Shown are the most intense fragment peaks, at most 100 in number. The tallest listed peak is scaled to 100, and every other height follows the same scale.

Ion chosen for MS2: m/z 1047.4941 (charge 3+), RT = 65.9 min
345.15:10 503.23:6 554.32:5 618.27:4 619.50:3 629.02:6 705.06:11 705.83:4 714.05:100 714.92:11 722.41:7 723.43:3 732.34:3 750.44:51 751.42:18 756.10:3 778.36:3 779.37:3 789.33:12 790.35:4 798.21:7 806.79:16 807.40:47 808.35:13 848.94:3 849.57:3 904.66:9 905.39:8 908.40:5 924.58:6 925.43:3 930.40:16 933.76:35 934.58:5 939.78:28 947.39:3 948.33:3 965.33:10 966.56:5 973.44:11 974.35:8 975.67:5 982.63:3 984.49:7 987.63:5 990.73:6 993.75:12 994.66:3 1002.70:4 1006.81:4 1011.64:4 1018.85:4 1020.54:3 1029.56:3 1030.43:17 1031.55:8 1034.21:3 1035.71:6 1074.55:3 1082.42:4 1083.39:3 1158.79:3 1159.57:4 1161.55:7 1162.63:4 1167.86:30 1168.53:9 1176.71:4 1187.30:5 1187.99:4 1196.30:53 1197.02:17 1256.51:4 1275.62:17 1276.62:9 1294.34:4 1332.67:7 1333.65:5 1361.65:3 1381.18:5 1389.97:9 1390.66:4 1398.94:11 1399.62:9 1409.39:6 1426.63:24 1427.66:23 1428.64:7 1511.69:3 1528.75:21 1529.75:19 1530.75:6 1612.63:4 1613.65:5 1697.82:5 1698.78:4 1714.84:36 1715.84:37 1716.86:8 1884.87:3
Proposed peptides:
1. [+229.1629]-GPP[+15.9949]GPVGPP[+15.9949]GSNGPVGEP[+15.9949]GPEGP[+15.9949]AGNDGTP[+15.9949]GR (0.65)
Neutral mass: 3139.460 Da
Peak assignments: [(345.15, "y3"), (503.23, "y5"), (554.32, "b4"), (618.27, "y6"), (714.05, "y15++"), (722.41, "a6"), (732.34, "y7"), (750.44, "b6"), (751.42, "b6 M+1"), (778.36, "y16++"), (789.33, "y8"), (790.35, "y8 M+1"), (806.79, "y17++"), (807.40, "b7"), (808.35, "b7 M+1"), (848.94, "b17-H2O++"), (904.66, "y19++ or b8"), (933.76, "y20++"), (973.44, "y10"), (974.35, "y10 M+1"), (1030.43, "y11"), (1031.55, "y11 M+1"), (1074.55, "b10"), (1159.57, "y12"), (1161.55, "b11"), (1162.63, "b11 M+1"), (1167.86, "y25++ or b24-H2O++"), (1176.71, "b24++"), (1196.30, "y26++ or b25-H2O++"), (1256.51, "y13"), (1275.62, "b12"), (1276.62, "b12 M+1"), (1332.67, "b13"), (1333.65, "b13 M+1"), (1398.94, "b29++"), (1426.63, "y15"), (1528.75, "b15"), (1529.75, "b15 M+1"), (1612.63, "y17"), (1697.82, "b17-NH3"), (1698.78, "b17-NH3 M+1"), (1714.84, "b17"), (1715.84, "b17 M+1"), (1884.87, "b19")]

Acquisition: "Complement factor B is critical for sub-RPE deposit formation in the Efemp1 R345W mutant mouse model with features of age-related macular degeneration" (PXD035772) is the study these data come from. Species of origin: Mus musculus. Proteolysis was carried out with trypsin. Spectra were acquired by CID fragmentation; the instrument was Orbitrap Fusion Lumos. Fragment m/z values are accurate only to about 0.5.